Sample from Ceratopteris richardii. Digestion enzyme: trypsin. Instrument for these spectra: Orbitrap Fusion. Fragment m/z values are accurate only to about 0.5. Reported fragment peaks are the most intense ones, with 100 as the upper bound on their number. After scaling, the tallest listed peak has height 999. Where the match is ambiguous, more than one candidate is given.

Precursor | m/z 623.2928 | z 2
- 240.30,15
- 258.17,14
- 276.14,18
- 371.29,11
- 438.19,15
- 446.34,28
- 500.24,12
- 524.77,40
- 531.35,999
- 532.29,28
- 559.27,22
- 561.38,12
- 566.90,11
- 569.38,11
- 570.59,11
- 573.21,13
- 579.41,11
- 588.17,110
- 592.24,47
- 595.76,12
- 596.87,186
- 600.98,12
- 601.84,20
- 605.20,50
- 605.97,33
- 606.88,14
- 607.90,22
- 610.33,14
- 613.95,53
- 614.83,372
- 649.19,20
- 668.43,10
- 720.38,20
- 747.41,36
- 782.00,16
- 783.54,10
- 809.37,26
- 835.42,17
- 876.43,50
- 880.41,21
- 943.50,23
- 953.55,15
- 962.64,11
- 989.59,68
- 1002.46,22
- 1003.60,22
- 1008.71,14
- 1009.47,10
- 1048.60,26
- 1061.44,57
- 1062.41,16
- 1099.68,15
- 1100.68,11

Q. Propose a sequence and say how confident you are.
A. LAPEDAGMDQAK
Reliability: 99%

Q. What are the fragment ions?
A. 531.35: y10^2, 592.24: y5, 596.87: b6, 720.38: y7, 1061.44: y10, 1062.41: y10 M+1

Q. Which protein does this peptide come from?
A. 2,4-dienoyl-CoA reductase [(3E)-enoyl-CoA-producing] (KP509_22G041700, A0A8T2S7K7), residues 226 to 237.